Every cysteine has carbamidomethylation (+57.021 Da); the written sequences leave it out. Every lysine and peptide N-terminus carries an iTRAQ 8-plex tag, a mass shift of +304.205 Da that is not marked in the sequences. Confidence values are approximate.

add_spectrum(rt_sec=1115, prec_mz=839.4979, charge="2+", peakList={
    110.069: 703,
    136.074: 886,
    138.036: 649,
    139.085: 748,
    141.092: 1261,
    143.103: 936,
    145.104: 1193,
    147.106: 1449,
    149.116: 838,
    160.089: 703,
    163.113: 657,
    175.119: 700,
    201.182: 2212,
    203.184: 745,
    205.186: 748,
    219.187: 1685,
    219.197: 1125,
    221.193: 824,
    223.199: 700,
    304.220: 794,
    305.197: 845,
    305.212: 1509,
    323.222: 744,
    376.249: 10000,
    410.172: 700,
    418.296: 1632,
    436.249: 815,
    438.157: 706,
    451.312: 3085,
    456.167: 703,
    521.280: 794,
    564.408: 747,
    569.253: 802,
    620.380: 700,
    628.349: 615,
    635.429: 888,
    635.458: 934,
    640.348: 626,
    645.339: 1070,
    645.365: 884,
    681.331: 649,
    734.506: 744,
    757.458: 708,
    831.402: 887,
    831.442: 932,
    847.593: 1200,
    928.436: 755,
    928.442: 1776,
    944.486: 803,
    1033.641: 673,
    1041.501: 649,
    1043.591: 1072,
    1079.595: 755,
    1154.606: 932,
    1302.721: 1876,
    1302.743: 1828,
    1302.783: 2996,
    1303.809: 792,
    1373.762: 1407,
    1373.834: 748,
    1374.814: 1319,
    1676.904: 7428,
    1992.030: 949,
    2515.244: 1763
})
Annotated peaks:
b1+ 376.25
y1+ 451.31
int. PGDAD 456.17
y2+ 564.41
int. PGDADI 569.25
y3+ 635.43
b4+ 645.34
y4+ 734.51
b6+ 831.40
y5+ 847.59
b7+ 944.49
y7+ 1033.64
y10+ 1302.74
Suggested sequence: APGDADIVALK, 0.99
Modified residues: only the fixed ones | Error: -6.6 ppm | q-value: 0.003

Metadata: Sample species: Arachis hypogaea. Sample conditions: run type: fraction series; material: shell; extract: high-pH reversed-phase peptide fraction; itraq channels: mixed treatment conditions. Digestion protease: trypsin. MS instrument: TripleTOF 5600.